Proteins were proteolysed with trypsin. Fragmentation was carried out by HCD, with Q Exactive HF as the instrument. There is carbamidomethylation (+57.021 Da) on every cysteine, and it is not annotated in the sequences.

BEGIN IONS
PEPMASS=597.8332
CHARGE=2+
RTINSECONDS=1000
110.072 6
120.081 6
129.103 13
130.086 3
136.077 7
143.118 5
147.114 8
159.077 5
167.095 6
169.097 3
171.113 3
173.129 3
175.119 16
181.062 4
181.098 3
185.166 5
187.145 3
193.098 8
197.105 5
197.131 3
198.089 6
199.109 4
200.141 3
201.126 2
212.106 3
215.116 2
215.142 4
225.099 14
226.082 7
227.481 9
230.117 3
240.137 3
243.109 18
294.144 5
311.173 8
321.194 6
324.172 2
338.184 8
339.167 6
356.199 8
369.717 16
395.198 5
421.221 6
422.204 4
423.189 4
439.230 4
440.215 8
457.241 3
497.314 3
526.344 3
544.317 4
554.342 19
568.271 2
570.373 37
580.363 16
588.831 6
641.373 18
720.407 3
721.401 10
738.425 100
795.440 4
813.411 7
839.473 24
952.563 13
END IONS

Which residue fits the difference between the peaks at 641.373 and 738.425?
The spacing comes out at 97.052. That corresponds to proline (P), residue mass 97.053.

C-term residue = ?
R = arginine.

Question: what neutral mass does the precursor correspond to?
1193.652 Da, found by subtracting 1.00728 from the m/z and multiplying the difference by 2.

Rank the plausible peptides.
QNLTPPAAINR (confidence 0.99)

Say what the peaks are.
PA internal (169.097) | TP-CO internal (171.113) | y1 (175.119) | TP-H2O internal (181.098) | LT-CO internal (187.145) | LT-H2O internal (197.131) | TP internal (199.109) | a2 (215.116) | LT internal (215.142) | b2-H2O (225.099) | b2-NH3 (226.082) | PAA internal (240.137) | b2 (243.109) | y6++ (321.194) | b3-H2O (338.184) | b3-NH3 (339.167) | y7++ (369.717) | b4-H2O (439.230) | b4-NH3 (440.215) | b4 (457.241) | y5 (544.317) | precursor-H2O++ (588.831) | y6 (641.373) | y7-NH3 (721.401) | y7 (738.425) | y8 (839.473) | y9 (952.563)

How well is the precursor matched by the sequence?
Error in ppm: +0.1 (calculated m/z 597.8331).

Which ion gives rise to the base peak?
For m/z 738.425, the assignment is y7: the last 7 residues (PPAAINR), charge 1+.

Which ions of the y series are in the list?
y1, y5, y6, y7, y8 and y9.